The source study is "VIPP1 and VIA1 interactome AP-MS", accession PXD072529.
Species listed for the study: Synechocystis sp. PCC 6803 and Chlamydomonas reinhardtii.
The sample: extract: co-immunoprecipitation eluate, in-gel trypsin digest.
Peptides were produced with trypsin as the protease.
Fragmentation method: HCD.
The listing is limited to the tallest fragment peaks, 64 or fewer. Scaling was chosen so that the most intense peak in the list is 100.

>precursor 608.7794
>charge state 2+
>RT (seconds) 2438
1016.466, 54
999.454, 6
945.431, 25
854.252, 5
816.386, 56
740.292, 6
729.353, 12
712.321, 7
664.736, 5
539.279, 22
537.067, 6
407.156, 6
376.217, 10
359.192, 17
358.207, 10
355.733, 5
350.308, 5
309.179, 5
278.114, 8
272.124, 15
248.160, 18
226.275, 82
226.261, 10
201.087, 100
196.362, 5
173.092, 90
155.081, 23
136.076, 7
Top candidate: AEAESW(kyn)YQTK (prob. 0.90)
Theoretical neutral mass: 1215.5408 Da
Explained intensity: 75%
Cleavages seen: 7 of 9
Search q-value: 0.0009
Labelled peaks: 248.160 is y2, 376.217 is y3, 539.279 is y4, 729.353 is y5, 816.386 is y6, 945.431 is y7, 1016.466 is y8, 201.087 is b2, 272.124 is b3, 358.207 is y3-18, 359.192 is y3-17, 712.321 is y5-17, 999.454 is y8-17, 173.092 is a2, 278.114 is int. SW(kyn), 407.156 is int. ESW(kyn), 136.076 is Y immonium